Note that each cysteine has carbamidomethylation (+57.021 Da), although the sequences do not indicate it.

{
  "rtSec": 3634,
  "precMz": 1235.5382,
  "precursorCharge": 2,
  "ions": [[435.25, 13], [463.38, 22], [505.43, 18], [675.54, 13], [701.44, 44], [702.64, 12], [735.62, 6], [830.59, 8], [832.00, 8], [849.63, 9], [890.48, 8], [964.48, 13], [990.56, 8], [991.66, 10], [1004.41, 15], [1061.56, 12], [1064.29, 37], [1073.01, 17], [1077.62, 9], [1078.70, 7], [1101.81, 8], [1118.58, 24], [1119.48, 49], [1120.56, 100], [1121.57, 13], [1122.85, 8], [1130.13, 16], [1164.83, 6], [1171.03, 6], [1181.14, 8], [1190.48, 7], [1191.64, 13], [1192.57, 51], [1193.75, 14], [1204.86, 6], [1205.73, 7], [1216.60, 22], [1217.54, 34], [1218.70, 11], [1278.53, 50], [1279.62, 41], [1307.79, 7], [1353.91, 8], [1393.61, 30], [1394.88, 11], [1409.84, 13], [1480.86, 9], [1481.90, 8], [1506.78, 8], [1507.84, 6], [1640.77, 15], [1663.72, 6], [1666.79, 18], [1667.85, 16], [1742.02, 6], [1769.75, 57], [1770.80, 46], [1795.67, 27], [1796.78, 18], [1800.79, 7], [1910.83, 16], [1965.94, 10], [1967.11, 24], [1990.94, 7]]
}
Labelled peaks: 463.38 b4; 505.43 y4; 675.54 b6; 701.44 y6; 830.59 y7; 964.48 b8; 990.56 y8; 1004.41 y17^2+; 1061.56 y9; 1073.01 y18^2+; 1077.62 b9; 1078.70 b9 isotope; 1118.58 y10; 1120.56 y19-H2O^2+; 1192.57 b10; 1193.75 b10 isotope; 1278.53 y11; 1279.62 y11 isotope; 1393.61 y12; 1480.86 b13; 1481.90 b13 isotope; 1506.78 y13; 1507.84 y13 isotope; 1640.77 b14; 1666.79 y14; 1667.85 y14 isotope; 1769.75 b15; 1770.80 b15 isotope; 1795.67 y15; 1796.78 y15 isotope; 1910.83 y16; 1965.94 b17; 1990.94 y17-NH3
ID: LVIHPDECIDCGACEPVCPTK (99%)
Modifications: only the fixed ones
Monoisotopic mass: 2469.0797 Da
Precursor error: -7.2 ppm
Explained intensity: 65%
Protein match: Ferredoxin (MXAN_3051, Q1D7W4)
Organism: Myxococcus xanthus
Cleavage: one end was not made by the enzyme
Stretches of unproven order: L1-I3, P16-V17, C18-K21

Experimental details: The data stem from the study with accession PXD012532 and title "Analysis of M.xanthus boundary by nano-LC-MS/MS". Organism of origin: Myxococcus xanthus DK 1622. Sample details: strain: DK1622; material: colony cells from interaction zone; medium: CTT agar (1.5%); pairing: wild type with wild type (non-boundary); genotype: wild type. The protease here was trypsin. For these measurements the instrument was LTQ Orbitrap Velos and fragmentation was done by CID. Expect fragment mass errors of up to 0.5 m/z.